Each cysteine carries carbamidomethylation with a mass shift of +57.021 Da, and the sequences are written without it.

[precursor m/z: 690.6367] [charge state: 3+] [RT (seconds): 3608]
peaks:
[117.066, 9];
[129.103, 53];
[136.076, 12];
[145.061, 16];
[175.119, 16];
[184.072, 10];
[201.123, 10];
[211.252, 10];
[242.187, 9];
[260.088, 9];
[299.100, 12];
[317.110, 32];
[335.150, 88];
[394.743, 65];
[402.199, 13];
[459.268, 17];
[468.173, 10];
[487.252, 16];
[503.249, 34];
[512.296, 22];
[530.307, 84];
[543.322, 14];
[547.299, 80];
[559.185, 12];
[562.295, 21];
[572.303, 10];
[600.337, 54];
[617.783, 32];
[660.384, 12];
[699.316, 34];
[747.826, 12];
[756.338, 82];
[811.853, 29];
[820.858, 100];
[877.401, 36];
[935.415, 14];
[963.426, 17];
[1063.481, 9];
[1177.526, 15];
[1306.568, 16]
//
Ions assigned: a2 = 117.066, imm. Y = 136.076, b2 = 145.061, y1 = 175.119, b3-H2O = 184.072, int(SGD) = 260.088, b4-H2O = 299.100, b4 = 317.110, y2 = 335.150, y8²⁺ = 503.249, y10²⁺ = 617.783, y11²⁺ = 699.316, y12-NH3²⁺ = 747.826, y12²⁺ = 756.338, y13-H2O²⁺ = 811.853, y13²⁺ = 820.858, y14²⁺ = 877.401, y16²⁺ = 963.426
Hits:
  GSGDIENYNDATQVRDCR - near certain
PTMs: only the fixed ones
Theoretical neutral mass: 2068.8868 Da
Precursor mass error: +0.7 ppm
Intensity explained: 50%
Bond coverage: 9 of 17
Observed mass: 2068.888 Da

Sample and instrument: The specimen is from Homo sapiens. Experimental condition: material: stimulated saliva; extract: LysC and trypsin digest; method: nano-LC C18 reversed phase, Q Exactive HF, top12 DDA HCD. Spectra were acquired by HCD fragmentation.